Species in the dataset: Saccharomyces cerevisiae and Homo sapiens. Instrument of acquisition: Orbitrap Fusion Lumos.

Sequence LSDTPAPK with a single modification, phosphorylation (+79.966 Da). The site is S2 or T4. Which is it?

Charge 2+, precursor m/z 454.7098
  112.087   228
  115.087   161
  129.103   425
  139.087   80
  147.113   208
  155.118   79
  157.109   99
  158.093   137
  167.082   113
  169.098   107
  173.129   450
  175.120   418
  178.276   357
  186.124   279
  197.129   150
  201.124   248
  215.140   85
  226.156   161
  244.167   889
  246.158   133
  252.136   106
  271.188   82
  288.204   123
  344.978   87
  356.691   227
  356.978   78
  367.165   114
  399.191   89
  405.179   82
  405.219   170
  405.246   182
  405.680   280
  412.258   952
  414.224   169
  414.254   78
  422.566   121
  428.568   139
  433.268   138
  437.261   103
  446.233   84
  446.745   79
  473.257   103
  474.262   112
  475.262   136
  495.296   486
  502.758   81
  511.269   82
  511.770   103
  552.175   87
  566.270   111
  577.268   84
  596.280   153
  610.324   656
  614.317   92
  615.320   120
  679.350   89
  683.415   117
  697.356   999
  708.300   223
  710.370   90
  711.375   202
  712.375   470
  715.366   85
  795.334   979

The modification is assigned to T4: LSDT[+79.9663]PAPK. Looking at b2 at 201.124 and y6 at 708.300, the match is with T4, not with S2.

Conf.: high, 99%
Explained peaks:
m/z 147.113: y1
m/z 244.167: y2
m/z 412.258: y4
m/z 708.300: y6
m/z 795.334: y7
m/z 201.124: b2
m/z 129.103: y1-H2O
m/z 226.156: y2-H2O
m/z 495.296: y5-H3PO4
m/z 610.324: y6-H3PO4
m/z 697.356: y7-H3PO4
m/z 399.191: b4-H3PO4
m/z 173.129: a2
m/z 169.098: internal PA